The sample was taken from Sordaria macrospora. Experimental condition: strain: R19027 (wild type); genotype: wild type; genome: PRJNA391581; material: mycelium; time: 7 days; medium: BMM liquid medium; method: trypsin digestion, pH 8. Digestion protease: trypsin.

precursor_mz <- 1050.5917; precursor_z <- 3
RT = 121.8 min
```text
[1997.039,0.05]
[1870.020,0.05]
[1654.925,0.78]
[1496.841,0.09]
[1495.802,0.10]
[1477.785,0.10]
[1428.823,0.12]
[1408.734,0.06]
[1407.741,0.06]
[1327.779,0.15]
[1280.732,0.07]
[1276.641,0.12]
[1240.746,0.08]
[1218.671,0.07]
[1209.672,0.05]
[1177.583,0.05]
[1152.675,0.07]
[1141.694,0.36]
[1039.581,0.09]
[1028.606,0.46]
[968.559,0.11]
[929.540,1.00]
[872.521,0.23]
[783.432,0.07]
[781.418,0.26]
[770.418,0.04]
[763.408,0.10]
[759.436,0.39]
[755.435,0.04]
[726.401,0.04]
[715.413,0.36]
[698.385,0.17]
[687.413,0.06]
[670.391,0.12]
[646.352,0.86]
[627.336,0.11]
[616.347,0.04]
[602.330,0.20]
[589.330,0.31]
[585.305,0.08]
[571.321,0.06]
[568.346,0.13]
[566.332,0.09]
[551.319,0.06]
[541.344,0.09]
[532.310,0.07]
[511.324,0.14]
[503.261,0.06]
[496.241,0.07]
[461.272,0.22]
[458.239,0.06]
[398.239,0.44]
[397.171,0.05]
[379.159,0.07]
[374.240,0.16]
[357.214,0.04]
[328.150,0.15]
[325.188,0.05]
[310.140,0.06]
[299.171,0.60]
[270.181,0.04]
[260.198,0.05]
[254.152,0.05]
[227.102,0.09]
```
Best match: NAIVIGFPGVALGASQPETSVLVGLLGGASNIK (prob. 99%)
Elemental formula: C142H237N37O43
Calculated mass: 3148.7496 Da
Precursor error: +1.2 ppm
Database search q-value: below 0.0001
Protein: Cytochrome b-c1 complex subunit 2, mitochondrial (SMACR_07797, A0A8S8ZML6)
Location: 258-290
Species: Sordaria macrospora
Observed mass: 3148.753 Da
Residues the ladder does not order: N1-I3, P8-V10, G13-A14, S15-Q16, P17-T19, S20-V21, I32-K33
Fragment matches: 227.102 -> PE internal, 254.152 -> PGV internal, 260.198 -> y2, 270.181 -> VIG internal, 299.171 -> b3, 310.140 -> PET-H2O internal, 325.188 -> PGVA internal, 328.150 -> PET internal, 357.214 -> y3-NH3, 374.240 -> y3, 398.239 -> b4, 461.272 -> y4, 511.324 -> b5, 532.310 -> y5, 551.319 -> b6-NH3, 568.346 -> b6, 571.321 -> y6-H2O, 589.330 -> y6, 627.336 -> PETSVL internal, 646.352 -> y7, 687.413 -> a7, 698.385 -> b7-NH3, 715.413 -> b7, 759.436 -> y8, 872.521 -> y9, 929.540 -> y10, 968.559 -> b10, 1028.606 -> y11, 1039.581 -> b11, 1141.694 -> y12, 1152.675 -> b12, 1209.672 -> y26-NH3 2+, 1280.732 -> b14, 1327.779 -> y14, 1654.925 -> y17, 1870.020 -> y19